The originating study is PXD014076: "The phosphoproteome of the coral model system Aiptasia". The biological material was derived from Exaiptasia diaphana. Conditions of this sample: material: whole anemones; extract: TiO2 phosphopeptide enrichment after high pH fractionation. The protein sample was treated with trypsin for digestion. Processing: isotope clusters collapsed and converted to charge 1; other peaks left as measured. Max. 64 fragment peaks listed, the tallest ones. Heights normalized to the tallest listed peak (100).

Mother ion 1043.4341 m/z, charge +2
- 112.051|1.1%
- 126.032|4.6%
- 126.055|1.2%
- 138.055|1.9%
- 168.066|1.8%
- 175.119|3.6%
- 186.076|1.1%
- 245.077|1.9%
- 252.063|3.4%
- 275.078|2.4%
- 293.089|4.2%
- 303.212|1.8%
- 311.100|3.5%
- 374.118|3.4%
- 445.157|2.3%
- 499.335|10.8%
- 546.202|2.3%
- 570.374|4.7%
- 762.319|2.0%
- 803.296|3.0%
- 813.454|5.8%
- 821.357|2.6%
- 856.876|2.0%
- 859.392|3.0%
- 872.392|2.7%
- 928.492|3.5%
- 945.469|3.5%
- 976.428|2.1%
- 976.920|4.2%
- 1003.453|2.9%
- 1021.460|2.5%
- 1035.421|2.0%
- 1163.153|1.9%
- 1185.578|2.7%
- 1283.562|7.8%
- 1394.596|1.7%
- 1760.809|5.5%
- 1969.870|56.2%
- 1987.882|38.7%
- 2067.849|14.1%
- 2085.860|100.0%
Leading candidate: DEEATQESS[+79.9663]TDNEAPVKR (confidence 0.40) or DEEATQES[+79.9663]STDNEAPVKR (confidence 0.30) or DEEATQESST[+79.9663]DNEAPVKR (confidence 0.30)
The doubt is over which residue is modified.
What each peak is for the first candidate:
175.119  y(1)
245.077  b(2)
303.212  y(2)
374.118  b(3)
445.157  b(4)
499.335  y(4)
546.202  b(5)
570.374  y(5)
762.319  y(13)-NH3²⁺
803.296  b(7)
813.454  y(7)
821.357  y(14)²⁺
856.876  y(15)²⁺
928.492  y(8)
976.920  y(17)-H2O²⁺
1185.578  y(11)-H3PO4
1283.562  y(11)
1394.596  y(12)-H2O
2085.860  parent